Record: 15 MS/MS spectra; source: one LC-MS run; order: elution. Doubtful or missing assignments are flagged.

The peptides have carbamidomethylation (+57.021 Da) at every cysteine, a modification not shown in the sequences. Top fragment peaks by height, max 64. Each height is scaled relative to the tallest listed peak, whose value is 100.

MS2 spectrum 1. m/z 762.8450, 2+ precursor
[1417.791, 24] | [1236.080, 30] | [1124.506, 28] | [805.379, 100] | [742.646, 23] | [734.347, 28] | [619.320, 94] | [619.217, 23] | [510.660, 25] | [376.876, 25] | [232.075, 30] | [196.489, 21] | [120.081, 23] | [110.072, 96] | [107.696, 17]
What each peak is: 619.320 (y5), 734.347 (y6 +D), 805.379 (y7 +A), 232.075 (b2 +AC), 120.081 (immonium F)
Interpretation: ACFNNLADSNDRK (fairly high)

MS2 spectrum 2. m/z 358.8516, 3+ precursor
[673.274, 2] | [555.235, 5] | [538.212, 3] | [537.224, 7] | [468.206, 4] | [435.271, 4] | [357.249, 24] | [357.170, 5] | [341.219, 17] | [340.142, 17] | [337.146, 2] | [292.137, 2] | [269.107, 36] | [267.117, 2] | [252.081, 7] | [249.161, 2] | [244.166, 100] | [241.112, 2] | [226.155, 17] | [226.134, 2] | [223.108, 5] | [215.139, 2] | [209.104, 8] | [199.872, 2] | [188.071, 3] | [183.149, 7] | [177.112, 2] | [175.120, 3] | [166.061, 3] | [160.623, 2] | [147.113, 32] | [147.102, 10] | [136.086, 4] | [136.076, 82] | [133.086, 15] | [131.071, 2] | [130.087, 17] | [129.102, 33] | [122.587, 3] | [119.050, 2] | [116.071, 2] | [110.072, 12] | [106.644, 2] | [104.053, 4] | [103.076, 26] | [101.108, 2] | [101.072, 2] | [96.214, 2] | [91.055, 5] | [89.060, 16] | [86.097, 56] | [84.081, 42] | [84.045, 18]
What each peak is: 147.113 (y1 +K), 244.166 (y2 +P), 122.587 (y2 2+), 357.249 (y3 +L), 269.107 (b2 +MH), 340.142 (b3 +A), 468.206 (b4 +Q), 555.235 (b5 +S), 129.102 (y1-H2O), 130.087 (y1-NH3), 226.155 (y2-H2O), 537.224 (b5-H2O), 538.212 (b5-NH3), 241.112 (a2), 209.104 (HA internal), 84.045 (immonium Q-NH3), 84.081 (immonium K-NH3), 86.097 (immonium L/I), 101.072 (immonium Q), 101.108 (immonium K), 104.053 (immonium M), 110.072 (immonium H), 136.076 (immonium Y)
Interpretation: MHAQSYLPK (high)

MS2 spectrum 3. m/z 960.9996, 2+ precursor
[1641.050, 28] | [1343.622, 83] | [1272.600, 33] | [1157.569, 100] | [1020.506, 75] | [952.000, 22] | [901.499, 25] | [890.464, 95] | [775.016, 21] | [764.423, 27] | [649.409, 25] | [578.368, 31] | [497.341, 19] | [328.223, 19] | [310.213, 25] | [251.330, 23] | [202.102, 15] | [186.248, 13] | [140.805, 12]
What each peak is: 1020.506 (y10), 1157.569 (y11 +H), 1272.600 (y12 +D), 1343.622 (y13 +A), 328.223 (b3 +ILT), 578.368 (b5 +LH), 649.409 (b6 +A), 764.423 (b7 +D), 901.499 (b8 +H), 310.213 (b3-H2O), 952.000 (prec-H2O 2+)
Interpretation: ILTLHADHGQNASSTTVR (fairly high)

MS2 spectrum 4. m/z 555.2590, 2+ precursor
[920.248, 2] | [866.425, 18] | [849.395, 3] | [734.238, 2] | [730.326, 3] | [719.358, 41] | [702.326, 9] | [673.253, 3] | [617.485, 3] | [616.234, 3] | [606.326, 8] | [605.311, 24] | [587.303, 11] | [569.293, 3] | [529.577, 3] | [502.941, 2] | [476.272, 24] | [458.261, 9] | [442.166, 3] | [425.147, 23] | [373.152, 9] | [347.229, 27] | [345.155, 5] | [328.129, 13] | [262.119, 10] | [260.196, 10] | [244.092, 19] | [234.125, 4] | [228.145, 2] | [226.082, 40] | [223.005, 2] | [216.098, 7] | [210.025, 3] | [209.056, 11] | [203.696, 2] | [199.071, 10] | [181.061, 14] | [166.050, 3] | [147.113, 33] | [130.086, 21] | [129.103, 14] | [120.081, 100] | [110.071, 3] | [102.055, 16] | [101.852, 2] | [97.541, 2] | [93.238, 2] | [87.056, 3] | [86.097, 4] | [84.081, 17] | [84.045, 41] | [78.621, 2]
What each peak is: 147.113 (y1 +K), 260.196 (y2 +L), 347.229 (y3 +S), 476.272 (y4 +E), 605.311 (y5 +E), 719.358 (y6 +N), 866.425 (y7 +F), 244.092 (b2 +EN), 129.103 (y1-H2O), 130.086 (y1-NH3), 458.261 (y4-H2O), 587.303 (y5-H2O), 702.326 (y6-NH3), 849.395 (y7-NH3), 226.082 (b2-H2O), 373.152 (b3-H2O), 616.234 (b5-H2O), 102.055 (a1), 216.098 (a2), 234.125 (NF-CO internal), 262.119 (NF internal), 84.045 (immonium E-H2O), 84.081 (immonium K-NH3), 86.097 (immonium L/I), 87.056 (immonium N), 120.081 (immonium F)
Interpretation: ENFNEESLK (high)

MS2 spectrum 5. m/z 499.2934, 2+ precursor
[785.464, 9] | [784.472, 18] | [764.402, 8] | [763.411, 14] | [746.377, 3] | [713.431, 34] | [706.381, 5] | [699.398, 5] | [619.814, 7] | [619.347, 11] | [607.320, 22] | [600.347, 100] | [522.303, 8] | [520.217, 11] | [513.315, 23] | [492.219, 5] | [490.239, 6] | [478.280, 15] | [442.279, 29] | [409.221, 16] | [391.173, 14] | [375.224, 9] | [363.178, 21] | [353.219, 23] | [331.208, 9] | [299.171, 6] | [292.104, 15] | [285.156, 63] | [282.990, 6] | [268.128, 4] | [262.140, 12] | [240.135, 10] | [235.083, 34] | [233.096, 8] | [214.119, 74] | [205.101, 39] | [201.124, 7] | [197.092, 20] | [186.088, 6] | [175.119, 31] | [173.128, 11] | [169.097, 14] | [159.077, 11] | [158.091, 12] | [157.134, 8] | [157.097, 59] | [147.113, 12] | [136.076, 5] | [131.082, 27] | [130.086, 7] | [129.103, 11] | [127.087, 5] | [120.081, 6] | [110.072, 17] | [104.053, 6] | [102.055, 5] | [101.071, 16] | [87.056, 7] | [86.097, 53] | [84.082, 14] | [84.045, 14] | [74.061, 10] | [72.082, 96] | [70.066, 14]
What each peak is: 175.119 (y1 +R), 442.279 (y4 +GPI), 513.315 (y5 +A), 600.347 (y6 +S), 713.431 (y7 +L), 784.472 (y8 +A), 214.119 (b2 +VN), 285.156 (b3 +A), 158.091 (y1-NH3), 197.092 (b2-NH3), 268.128 (b3-NH3), 131.082 (SA-CO internal), 159.077 (SA internal), 173.128 (LS-CO internal), 186.088 (NA internal), 201.124 (LS internal), 299.171 (NAL internal), 70.066 (immonium P), 72.082 (immonium V), 86.097 (immonium L/I), 87.056 (immonium N)
Interpretation: VNALSAGPIR (high)

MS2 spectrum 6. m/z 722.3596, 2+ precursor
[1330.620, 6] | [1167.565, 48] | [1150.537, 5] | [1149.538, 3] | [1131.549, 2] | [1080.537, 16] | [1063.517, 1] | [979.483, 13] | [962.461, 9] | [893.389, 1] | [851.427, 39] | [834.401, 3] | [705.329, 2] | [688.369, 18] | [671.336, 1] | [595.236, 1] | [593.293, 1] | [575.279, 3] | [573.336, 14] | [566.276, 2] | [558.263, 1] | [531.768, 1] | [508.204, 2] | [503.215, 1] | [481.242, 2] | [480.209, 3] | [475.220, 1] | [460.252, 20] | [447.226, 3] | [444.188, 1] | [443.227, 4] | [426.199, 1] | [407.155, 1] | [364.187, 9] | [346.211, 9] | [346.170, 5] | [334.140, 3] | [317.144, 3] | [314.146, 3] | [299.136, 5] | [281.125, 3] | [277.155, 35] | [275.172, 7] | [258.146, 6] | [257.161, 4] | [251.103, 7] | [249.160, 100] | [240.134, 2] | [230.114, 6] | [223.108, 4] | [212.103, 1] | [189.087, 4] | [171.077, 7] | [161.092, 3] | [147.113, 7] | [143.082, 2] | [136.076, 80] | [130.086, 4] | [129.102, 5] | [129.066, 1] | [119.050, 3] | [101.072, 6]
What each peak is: 147.113 (y1 +K), 275.172 (y2 +Q), 346.211 (y3 +A), 460.252 (y4 +N), 573.336 (y5 +I), 688.369 (y6 +D), 851.427 (y7 +Y), 979.483 (y8 +Q), 1080.537 (y9 +T), 1167.565 (y10 +S), 1330.620 (y11 +Y), 277.155 (b2 +IY), 364.187 (b3 +S), 593.293 (b5 +TQ), 129.102 (y1-H2O), 130.086 (y1-NH3), 257.161 (y2-H2O), 258.146 (y2-NH3), 443.227 (y4-NH3), 671.336 (y6-NH3), 834.401 (y7-NH3), 962.461 (y8-NH3), 481.242 (y8-H2O 2+), 531.768 (y9-H2O 2+), 1150.537 (y10-NH3), 447.226 (b4-H2O), 575.279 (b5-H2O), 249.160 (a2), 161.092 (ST-CO internal), 171.077 (ST-H2O internal), 189.087 (ST internal), 212.103 (TQ-H2O internal), 223.108 (YS-CO internal), 230.114 (TQ internal), 251.103 (YS internal), 299.136 (STQ-H2O internal), 314.146 (NAQ internal), 317.144 (STQ internal), 407.155 (QYD internal), 480.209 (YSTQ internal), 508.204 (TQYD internal), 101.072 (immonium Q), 136.076 (immonium Y)
Interpretation: IYSTQYDINAQK (high)

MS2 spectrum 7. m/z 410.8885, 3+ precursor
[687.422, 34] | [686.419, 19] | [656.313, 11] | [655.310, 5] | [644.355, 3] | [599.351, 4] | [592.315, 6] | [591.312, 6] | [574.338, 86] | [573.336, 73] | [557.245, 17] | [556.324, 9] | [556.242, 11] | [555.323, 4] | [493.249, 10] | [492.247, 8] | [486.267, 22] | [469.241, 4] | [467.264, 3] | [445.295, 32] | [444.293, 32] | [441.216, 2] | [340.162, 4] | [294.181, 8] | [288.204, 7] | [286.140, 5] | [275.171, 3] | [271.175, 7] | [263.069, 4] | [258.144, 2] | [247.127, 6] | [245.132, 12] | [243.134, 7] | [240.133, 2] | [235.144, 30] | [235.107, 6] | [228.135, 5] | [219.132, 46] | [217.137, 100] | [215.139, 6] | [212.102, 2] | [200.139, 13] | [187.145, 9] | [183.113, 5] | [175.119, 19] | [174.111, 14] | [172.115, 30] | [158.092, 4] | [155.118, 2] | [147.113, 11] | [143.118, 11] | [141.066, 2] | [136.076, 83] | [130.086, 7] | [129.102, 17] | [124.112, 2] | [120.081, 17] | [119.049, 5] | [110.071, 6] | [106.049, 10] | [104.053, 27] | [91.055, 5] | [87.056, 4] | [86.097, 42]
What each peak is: 147.113 (y1 +K), 275.171 (y2 +Q), 486.267 (y4 +PN), 599.351 (y5 +L), 228.135 (b2 +NL), 129.102 (y1-H2O), 130.086 (y1-NH3), 258.144 (y2-NH3), 469.241 (y4-NH3), 467.264 (b5-H2O), 87.056 (a1), 200.139 (a2), 86.097 (immonium L/I), 104.053 (immonium M)
Interpretation: NLIGSM(+15.99)LPNQK (fairly high)

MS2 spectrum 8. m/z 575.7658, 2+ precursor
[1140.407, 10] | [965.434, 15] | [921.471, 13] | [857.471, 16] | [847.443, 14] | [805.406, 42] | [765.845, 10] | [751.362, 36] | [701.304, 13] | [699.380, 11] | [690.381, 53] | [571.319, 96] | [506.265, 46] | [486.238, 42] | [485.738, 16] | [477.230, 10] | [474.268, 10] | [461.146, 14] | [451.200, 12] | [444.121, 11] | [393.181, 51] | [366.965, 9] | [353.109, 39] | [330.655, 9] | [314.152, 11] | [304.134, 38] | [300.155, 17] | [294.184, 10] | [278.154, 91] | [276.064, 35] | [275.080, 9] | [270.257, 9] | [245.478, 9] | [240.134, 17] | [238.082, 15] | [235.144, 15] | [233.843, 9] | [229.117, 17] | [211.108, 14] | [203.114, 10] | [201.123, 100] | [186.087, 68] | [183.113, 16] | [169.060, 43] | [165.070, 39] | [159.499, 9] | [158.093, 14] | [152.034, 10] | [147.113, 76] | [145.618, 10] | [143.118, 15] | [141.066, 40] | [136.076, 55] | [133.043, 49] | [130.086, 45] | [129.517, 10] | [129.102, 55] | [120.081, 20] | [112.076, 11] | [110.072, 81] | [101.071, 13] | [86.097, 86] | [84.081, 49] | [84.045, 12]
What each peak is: 147.113 (y1 +K), 278.154 (y2 +M), 393.181 (y3 +D), 506.265 (y4 +L), 690.381 (y6 +LA), 805.406 (y7 +D), 965.434 (y8 +C), 186.087 (b2 +AN), 461.146 (b4 +CD), 129.102 (y1-H2O), 130.086 (y1-NH3), 169.060 (b2-NH3), 444.121 (b4-NH3), 158.093 (a2), 300.155 (DLA internal), 84.081 (immonium K-NH3), 86.097 (immonium L/I), 133.043 (immonium C(cam))
Interpretation: ANCDLALDMK (low); else ANCDIALDMK (low)
I/L variants: identical fragment masses.

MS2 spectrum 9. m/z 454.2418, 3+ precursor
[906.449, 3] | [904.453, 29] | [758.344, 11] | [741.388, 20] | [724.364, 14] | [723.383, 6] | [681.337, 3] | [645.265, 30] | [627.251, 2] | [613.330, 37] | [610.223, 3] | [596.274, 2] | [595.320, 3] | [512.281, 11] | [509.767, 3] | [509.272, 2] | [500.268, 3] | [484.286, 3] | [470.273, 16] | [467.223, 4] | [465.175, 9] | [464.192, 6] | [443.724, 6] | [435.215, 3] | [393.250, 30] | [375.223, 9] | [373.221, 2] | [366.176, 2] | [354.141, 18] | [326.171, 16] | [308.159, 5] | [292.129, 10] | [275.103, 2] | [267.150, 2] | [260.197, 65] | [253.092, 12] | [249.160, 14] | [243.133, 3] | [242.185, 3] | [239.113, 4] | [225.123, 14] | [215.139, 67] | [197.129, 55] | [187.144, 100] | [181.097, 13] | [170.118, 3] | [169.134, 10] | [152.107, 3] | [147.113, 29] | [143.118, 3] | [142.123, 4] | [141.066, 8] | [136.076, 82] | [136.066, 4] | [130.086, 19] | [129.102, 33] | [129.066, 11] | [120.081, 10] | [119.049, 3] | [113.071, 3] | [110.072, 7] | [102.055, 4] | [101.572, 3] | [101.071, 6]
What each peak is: 147.113 (y1 +K), 260.197 (y2 +I), 375.223 (y3 +D), 512.281 (y4 +H), 613.330 (y5 +T), 741.388 (y6 +Q), 904.453 (y7 +Y), 509.272 (y8 2+ +L), 243.133 (b2 +EL), 129.102 (y1-H2O), 130.086 (y1-NH3), 242.185 (y2-H2O), 595.320 (y5-H2O), 723.383 (y6-H2O), 724.364 (y6-NH3), 443.724 (y7-H2O 2+), 500.268 (y8-H2O 2+), 225.123 (b2-H2O), 326.171 (b3-H2O), 102.055 (a1), 215.139 (a2), 239.113 (TH internal), 253.092 (HD internal), 292.129 (YQ internal), 354.141 (THD internal), 366.176 (HDI internal), 467.223 (THDI internal), 101.071 (immonium Q), 110.072 (immonium H), 136.076 (immonium Y)
Interpretation: ELTLYQTHDIK (high)

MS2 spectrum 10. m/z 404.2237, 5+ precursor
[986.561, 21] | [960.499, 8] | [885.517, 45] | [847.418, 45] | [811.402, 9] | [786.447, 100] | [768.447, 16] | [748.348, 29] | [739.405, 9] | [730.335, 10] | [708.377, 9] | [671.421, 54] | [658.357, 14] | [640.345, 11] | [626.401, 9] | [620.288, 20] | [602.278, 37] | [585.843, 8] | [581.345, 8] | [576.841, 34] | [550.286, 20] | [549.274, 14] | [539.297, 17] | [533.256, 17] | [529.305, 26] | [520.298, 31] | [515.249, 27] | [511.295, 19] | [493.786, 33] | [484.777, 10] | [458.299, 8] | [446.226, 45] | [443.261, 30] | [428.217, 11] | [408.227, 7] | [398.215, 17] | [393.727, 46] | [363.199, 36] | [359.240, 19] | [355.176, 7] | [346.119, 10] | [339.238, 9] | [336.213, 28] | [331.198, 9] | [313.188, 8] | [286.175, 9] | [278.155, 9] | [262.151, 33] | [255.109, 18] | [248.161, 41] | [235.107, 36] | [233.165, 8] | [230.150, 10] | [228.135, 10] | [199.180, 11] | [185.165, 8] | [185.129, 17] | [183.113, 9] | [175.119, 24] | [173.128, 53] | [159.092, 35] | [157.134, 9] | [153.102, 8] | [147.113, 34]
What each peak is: 147.113 (y1 +K), 248.161 (y2 +T), 458.299 (y4 +PI), 671.421 (y6 +GR), 336.213 (y6 2+), 786.447 (y7 +D), 393.727 (y7 2+), 885.517 (y8 +V), 443.261 (y8 2+), 986.561 (y9 +T), 493.786 (y9 2+), 529.305 (y10 2+ +A), 585.843 (y11 2+ +L), 230.150 (b2 +KT), 331.198 (b3 +T), 446.226 (b4 +D), 533.256 (b5 +S), 620.288 (b6 +S), 748.348 (b8 +AG), 847.418 (b9 +V), 960.499 (b10 +L), 484.777 (y9-H2O 2+), 520.298 (y10-H2O 2+), 576.841 (y11-H2O 2+), 313.188 (b3-H2O), 428.217 (b4-H2O), 515.249 (b5-H2O), 602.278 (b6-H2O), 730.335 (b8-H2O), 157.134 (LA-CO internal), 185.129 (LA internal), 228.135 (AGV internal), 286.175 (LAT internal)
Interpretation: KTTDSSAGVLATVDGRPITK (high)

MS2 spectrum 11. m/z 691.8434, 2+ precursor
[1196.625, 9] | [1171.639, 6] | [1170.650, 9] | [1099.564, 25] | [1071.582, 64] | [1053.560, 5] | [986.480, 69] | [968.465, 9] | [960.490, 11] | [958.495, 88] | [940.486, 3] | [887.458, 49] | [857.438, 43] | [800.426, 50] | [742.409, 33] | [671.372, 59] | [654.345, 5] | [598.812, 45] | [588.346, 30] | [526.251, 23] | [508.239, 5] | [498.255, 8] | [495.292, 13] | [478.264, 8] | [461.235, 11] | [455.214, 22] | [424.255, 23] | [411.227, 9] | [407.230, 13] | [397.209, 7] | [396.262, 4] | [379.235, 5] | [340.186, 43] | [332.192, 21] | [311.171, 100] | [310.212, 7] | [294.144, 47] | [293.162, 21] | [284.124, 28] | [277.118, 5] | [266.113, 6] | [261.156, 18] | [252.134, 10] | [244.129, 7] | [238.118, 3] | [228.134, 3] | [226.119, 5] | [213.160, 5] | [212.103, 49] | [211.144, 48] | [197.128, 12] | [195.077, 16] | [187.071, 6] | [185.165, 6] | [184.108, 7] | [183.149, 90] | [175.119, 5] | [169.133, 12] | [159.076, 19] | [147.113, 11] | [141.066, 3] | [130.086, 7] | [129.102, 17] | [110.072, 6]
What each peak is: 147.113 (y1 +K), 261.156 (y2 +N), 332.192 (y3 +A), 461.235 (y4 +E), 671.372 (y6 +PL), 742.409 (y7 +A), 857.438 (y8 +D), 986.480 (y9 +E), 1099.564 (y10 +L), 1196.625 (y11 +P), 598.812 (y11 2+), 187.071 (b2 +DA), 284.124 (b3 +P), 397.209 (b4 +L), 526.251 (b5 +E), 129.102 (y1-H2O), 130.086 (y1-NH3), 244.129 (y2-NH3), 654.345 (y6-NH3), 968.465 (y9-H2O), 266.113 (b3-H2O), 508.239 (b5-H2O), 159.076 (a2), 498.255 (a5), 340.186 (PLE internal), 411.227 (APLE internal), 455.214 (PLED internal)
Interpretation: DAPLEDAPLEANK (high)
Likely also present: NPVIASPDVGGVTR/2 at m/z 691.38, with 175.119 (y1), 212.103 (b2), 311.171 (b3), 424.255 (b4), 495.292 (b5), 588.346 (y6), 800.426 (y8), 887.458 (y9), 958.495 (y10), 1071.582 (y11), 1170.650 (y12)

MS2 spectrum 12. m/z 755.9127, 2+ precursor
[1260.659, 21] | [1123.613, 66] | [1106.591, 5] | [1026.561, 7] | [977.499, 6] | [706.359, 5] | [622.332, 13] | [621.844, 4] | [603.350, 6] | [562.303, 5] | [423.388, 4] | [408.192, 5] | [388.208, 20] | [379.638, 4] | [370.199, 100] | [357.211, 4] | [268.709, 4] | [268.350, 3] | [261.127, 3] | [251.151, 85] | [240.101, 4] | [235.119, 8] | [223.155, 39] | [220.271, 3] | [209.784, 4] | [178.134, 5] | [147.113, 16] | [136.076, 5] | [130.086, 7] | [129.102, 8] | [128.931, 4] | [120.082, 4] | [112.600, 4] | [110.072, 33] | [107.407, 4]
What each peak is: 147.113 (y1 +K), 603.350 (y5), 1026.561 (y8 +YFI), 1123.613 (y9 +P), 562.303 (y9 2+), 1260.659 (y10 +H), 251.151 (b2 +HL), 388.208 (b3 +H), 129.102 (y1-H2O), 130.086 (y1-NH3), 357.211 (y3-NH3), 1106.591 (y9-NH3), 621.844 (y10-H2O 2+), 622.332 (y10-NH3 2+), 370.199 (b3-H2O), 223.155 (a2), 235.119 (HP internal), 408.192 (PYF internal), 110.072 (immonium H), 120.082 (immonium F), 136.076 (immonium Y)
Interpretation: HLHPYFITQNIK (fairly high)

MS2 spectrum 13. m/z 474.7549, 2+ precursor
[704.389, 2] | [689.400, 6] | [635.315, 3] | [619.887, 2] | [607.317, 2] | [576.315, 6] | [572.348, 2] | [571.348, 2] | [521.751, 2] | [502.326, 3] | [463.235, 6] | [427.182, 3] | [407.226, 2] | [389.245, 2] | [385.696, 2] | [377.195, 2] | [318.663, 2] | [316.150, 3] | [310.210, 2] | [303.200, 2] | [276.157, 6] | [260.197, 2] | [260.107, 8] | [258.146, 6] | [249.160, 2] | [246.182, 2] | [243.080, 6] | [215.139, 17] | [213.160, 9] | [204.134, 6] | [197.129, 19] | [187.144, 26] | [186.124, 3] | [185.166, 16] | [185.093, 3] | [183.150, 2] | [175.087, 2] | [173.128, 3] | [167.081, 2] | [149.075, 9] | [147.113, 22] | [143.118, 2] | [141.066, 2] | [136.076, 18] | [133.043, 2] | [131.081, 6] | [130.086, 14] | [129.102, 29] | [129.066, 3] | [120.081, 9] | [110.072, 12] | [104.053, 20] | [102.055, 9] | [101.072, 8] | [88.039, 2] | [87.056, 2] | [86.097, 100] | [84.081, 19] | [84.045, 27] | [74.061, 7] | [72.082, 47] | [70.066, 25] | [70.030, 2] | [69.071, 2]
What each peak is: 147.113 (y1 +K), 204.134 (y2 +G), 303.200 (y3 +V), 463.235 (y4 +C), 576.315 (y5 +L), 689.400 (y6 +L), 260.107 (b2 +MQ), 129.102 (y1-H2O), 130.086 (y1-NH3), 186.124 (y2-H2O), 243.080 (b2-NH3), 72.082 (immonium V), 84.045 (immonium Q-NH3), 84.081 (immonium K-NH3), 86.097 (immonium L/I), 101.072 (immonium Q), 104.053 (immonium M), 133.043 (immonium C(cam))
Interpretation: MQLLCVGK (high)

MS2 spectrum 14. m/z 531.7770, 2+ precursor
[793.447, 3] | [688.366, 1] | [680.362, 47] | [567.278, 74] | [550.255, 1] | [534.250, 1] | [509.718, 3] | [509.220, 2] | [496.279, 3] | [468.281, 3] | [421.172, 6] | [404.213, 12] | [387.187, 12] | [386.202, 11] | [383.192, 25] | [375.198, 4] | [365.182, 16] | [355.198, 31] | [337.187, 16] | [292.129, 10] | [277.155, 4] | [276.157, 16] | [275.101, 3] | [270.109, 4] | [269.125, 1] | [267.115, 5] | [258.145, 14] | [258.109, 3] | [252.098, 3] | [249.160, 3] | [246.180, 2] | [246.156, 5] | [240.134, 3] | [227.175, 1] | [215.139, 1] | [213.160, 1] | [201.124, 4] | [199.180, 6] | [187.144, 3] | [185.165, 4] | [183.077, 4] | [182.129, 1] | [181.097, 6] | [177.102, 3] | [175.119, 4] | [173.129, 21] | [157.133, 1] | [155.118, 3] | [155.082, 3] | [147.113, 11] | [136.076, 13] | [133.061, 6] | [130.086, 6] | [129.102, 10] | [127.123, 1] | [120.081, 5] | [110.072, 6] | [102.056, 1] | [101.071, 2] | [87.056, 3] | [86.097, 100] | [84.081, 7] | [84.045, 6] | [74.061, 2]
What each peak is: 147.113 (y1 +K), 276.157 (y2 +E), 404.213 (y3 +Q), 567.278 (y4 +Y), 680.362 (y5 +I), 793.447 (y6 +L), 183.077 (b2 +(-17.03)-QA), 270.109 (b3 +S), 383.192 (b4 +L), 496.279 (b5 +I), 129.102 (y1-H2O), 130.086 (y1-NH3), 258.145 (y2-H2O), 386.202 (y3-H2O), 387.187 (y3-NH3), 550.255 (y4-NH3), 252.098 (b3-H2O), 365.182 (b4-H2O), 84.045 (a1), 155.082 (a2), 355.198 (a4), 468.281 (a5), 173.129 (SL-CO internal), 199.180 (LI-CO internal), 201.124 (SL internal), 227.175 (LI internal), 249.160 (IY-CO internal), 258.109 (QE internal), 277.155 (IY internal), 292.129 (YQ internal), 421.172 (YQE internal), 84.081 (immonium K-NH3), 86.097 (immonium L/I), 101.071 (immonium Q), 102.056 (immonium E), 136.076 (immonium Y)
Interpretation: (-17.03)-QASLIYQEK (high)

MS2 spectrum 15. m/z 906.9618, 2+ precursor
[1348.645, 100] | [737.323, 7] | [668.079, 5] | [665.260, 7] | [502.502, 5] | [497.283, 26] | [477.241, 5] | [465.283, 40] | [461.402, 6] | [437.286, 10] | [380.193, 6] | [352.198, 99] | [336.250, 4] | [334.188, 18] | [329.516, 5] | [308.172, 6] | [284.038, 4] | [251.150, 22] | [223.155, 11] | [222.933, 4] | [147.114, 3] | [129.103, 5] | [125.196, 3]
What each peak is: 147.114 (y1 +K), 737.323 (y6), 1348.645 (y12), 352.198 (b3 +ITH), 465.283 (b4 +L), 129.103 (y1-H2O), 334.188 (b3-H2O), 437.286 (a4), 223.155 (HL-CO internal), 251.150 (HL internal)
Interpretation: ITHLPTNISVSMQDEK (fairly high)

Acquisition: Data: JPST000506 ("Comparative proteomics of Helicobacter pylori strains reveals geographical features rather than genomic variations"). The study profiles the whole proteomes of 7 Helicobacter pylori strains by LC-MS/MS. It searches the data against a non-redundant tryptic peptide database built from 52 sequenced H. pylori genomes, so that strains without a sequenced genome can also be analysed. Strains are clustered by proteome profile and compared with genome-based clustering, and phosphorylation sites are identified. Bacterial cell lysates digested with trypsin, with phosphopeptide analysis; LC-MS/MS on Q Exactive and TripleTOF 5600 instruments. The sample: organism: Helicobacter pylori. Enzyme used for proteolysis: trypsin.